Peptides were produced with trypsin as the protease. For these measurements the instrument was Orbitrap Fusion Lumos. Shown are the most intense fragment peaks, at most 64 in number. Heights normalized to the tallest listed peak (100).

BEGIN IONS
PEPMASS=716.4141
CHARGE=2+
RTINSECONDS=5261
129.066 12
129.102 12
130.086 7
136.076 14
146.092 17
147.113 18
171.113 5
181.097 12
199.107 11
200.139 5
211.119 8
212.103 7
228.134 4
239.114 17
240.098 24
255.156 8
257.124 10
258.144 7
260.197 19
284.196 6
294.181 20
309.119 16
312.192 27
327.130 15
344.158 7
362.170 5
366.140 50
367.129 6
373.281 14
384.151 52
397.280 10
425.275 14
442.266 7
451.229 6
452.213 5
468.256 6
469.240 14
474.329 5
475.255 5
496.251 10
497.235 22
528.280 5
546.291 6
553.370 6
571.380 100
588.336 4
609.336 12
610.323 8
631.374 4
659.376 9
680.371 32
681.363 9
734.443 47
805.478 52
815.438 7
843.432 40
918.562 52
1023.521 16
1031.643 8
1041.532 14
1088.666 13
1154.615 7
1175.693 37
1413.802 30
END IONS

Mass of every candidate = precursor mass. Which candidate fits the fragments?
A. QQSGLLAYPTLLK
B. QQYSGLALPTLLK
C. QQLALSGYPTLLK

A fits best. Series b and y, matched ions: 13 for A, 7 for B and 8 for C.

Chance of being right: 0.99
Explained peaks: y1 at 147.113, y2 at 260.197, y3 at 373.281, y4 at 474.329, y5 at 571.380, y6 at 734.443, y7 at 805.478, y8 at 918.562, y9 at 1031.643, y10 at 1088.666, y11 at 1175.693, b2 at 257.124, b3 at 344.158, y1-H2O at 129.102, y1-NH3 at 130.086, y5-H2O at 553.370, b2-H2O at 239.114, b2-NH3 at 240.098, b3-NH3 at 327.130, b4-NH3 at 384.151, b5-H2O at 496.251, b5-NH3 at 497.235, b6-H2O at 609.336, b6-NH3 at 610.323, b7-H2O at 680.371, b7-NH3 at 681.363, b8-H2O at 843.432, b10-H2O at 1041.532, b11-H2O at 1154.615, int GL at 171.113, int PT-H2O at 181.097, int PT at 199.107, int SGL at 258.144, int GLL at 284.196, int PTL-H2O at 294.181, int PTL at 312.192, int YPT at 362.170, int PTLL at 425.275, int YPTL at 475.255, immonium Y at 136.076